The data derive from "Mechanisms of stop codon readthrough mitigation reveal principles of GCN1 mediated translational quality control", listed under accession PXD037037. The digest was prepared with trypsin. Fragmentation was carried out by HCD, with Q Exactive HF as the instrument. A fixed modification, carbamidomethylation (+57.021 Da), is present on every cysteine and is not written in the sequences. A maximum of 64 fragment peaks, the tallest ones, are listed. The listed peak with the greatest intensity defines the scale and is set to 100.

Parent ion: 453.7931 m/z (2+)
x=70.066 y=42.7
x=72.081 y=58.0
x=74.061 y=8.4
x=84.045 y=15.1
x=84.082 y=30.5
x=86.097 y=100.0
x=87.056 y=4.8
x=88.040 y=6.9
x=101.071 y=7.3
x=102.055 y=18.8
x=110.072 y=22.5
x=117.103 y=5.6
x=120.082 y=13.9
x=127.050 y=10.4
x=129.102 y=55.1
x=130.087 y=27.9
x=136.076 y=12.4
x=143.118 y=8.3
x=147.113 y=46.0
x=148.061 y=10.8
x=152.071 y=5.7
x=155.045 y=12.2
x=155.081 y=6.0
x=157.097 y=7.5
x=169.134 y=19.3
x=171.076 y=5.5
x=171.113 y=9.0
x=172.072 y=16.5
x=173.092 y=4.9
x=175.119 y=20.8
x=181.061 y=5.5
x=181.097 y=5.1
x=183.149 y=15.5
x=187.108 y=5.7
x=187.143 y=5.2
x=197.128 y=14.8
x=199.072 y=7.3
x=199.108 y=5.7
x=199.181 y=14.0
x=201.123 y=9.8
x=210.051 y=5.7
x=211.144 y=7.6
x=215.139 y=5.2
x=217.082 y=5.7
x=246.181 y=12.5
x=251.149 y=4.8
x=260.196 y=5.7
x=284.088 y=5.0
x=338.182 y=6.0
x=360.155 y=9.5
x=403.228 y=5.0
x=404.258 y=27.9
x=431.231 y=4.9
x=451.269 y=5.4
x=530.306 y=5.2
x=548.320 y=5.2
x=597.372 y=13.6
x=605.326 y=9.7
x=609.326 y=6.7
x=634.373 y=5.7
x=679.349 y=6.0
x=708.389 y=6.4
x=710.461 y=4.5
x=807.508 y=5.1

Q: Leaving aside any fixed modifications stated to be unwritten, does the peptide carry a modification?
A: No, none.

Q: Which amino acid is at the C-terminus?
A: Lysine, K.

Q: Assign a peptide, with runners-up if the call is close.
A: VPLHTVIK [99%]

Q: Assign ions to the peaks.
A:
| m/z | ion |
|---|---|
| 70.066 | Imm-P |
| 72.081 | Imm-V |
| 74.061 | Imm-T |
| 84.082 | Imm-K-NH3 |
| 86.097 | Imm-L/I |
| 110.072 | Imm-H |
| 129.102 | y1-H2O |
| 130.087 | y1-NH3 |
| 147.113 | y1 |
| 169.134 | a2 |
| 183.149 | int. PL-CO |
| 197.128 | b2 |
| 201.123 | int. TV |
| 211.144 | int. PL |
| 251.149 | int. LH |
| 260.196 | y2 |
| 338.182 | int. HTV |
| 404.258 | y7(2+) |
| 451.269 | int. LHTV |
| 530.306 | b5-H2O |
| 548.320 | b5 |
| 597.372 | y5 |
| 710.461 | y6 |
| 807.508 | y7 |

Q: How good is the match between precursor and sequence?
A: The expected m/z is 453.7922, making the error +2.0 ppm.

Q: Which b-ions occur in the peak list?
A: b2 and b5.

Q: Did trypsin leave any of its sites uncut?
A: No site was missed.

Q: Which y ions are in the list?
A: y1, y2, y5, y6 and y7.